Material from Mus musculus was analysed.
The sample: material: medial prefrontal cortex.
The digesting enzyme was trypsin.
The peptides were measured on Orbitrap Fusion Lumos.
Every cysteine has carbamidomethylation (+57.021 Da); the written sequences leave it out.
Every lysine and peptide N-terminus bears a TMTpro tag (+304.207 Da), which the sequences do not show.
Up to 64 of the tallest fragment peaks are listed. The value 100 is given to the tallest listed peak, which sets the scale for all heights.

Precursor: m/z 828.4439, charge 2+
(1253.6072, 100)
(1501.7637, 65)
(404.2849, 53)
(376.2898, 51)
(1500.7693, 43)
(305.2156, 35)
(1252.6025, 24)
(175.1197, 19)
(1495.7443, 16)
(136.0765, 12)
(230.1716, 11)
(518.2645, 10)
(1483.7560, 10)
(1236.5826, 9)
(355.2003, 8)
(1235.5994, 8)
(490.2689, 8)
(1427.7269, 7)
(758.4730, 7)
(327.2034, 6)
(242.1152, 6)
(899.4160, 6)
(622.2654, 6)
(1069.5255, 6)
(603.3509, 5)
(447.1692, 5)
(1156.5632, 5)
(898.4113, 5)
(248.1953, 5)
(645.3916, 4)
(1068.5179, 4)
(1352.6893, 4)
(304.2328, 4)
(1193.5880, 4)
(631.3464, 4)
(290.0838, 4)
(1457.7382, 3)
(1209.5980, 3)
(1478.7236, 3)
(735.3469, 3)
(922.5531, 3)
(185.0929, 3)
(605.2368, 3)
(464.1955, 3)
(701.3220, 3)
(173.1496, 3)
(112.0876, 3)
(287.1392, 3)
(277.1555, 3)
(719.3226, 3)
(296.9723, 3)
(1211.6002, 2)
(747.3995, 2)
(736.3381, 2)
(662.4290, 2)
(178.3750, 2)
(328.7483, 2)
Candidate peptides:
  VPSGLYLGTCER (prob. 99%)
Mass error: +3.6 ppm
Intensity explained: 42%
Backbone bonds with an ion: 8 of 11
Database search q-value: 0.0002
Protein match: Basement membrane-specific heparan sulfate proteoglycan core protein (Hspg2, Q05793)
Observed mass: 1654.873 Da
Peaks accounted for:
175.12 y1
464.20 y3
622.27 y5
735.35 y6
898.41 y7
1068.52 y9
1252.60 y11
404.28 b1
645.39 b4
758.47 b5
287.14 y2-NH3
447.17 y3-NH3
605.24 y5-NH3
376.29 a1
242.12 internal-PSG
355.20 internal-PSGL
518.26 internal-PSGLY
631.35 internal-PSGLYL
112.09 imm R-NH3
136.08 imm Y
305.22 intact tag